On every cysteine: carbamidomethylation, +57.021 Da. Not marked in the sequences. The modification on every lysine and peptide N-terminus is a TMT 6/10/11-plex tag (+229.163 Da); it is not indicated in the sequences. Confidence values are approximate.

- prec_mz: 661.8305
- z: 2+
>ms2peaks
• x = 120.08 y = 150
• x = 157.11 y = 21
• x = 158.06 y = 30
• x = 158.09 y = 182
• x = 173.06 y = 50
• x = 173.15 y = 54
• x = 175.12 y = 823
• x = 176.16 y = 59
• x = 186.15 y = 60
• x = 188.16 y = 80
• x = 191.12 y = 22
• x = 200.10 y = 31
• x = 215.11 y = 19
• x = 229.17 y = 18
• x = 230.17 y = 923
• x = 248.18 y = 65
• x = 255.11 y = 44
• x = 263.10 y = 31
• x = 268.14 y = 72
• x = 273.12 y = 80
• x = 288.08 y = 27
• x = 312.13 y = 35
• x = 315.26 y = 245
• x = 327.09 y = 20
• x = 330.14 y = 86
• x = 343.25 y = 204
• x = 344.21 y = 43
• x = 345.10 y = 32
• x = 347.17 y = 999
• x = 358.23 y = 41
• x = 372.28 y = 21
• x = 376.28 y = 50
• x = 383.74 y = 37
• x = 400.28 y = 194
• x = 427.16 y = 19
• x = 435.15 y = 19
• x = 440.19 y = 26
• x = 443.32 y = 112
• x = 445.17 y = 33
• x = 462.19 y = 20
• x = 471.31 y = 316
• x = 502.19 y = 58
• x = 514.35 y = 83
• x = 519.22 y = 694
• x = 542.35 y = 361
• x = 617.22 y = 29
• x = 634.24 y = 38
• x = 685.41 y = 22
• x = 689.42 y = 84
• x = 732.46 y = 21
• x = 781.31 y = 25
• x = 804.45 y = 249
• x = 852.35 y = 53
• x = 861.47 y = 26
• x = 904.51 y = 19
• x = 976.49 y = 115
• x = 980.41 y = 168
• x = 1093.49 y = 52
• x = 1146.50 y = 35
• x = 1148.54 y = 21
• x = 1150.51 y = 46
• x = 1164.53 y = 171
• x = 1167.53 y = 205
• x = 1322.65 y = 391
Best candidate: IGAAFDGDGDR 50%; LGAAFDGDGDR 50%
I/L variants: identical fragment masses.
Peak annotations for the leading candidate: 120.08 is imm F, 157.11 is y1-H2O, 158.09 is y1-NH3, 173.06 is internal-DG, 175.12 is y1, 200.10 is internal-GAA, 230.17 is whole tag, 263.10 is internal-FD, 273.12 is y2-NH3, 288.08 is internal-DGD, 315.26 is a1, 330.14 is y3-NH3, 343.25 is b1, 345.10 is internal-DGDG, 347.17 is y3, 372.28 is a2, 400.28 is b2, 435.15 is internal-FDGD, 443.32 is a3, 445.17 is y4-NH3, 462.19 is y4, 471.31 is b3, 502.19 is y5-NH3, 514.35 is a4, 519.22 is y5, 542.35 is b4, 617.22 is y6-NH3, 634.24 is y6, 689.42 is b5, 781.31 is y7, 804.45 is b6, 852.35 is y8, 861.47 is b7, 976.49 is b8, 980.41 is y10, 1148.54 is b10, 1322.65 is p

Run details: The proteins were cleaved with trypsin. MS used: Q Exactive. Fragments with a clear isotope pattern were recalculated as singly charged ions.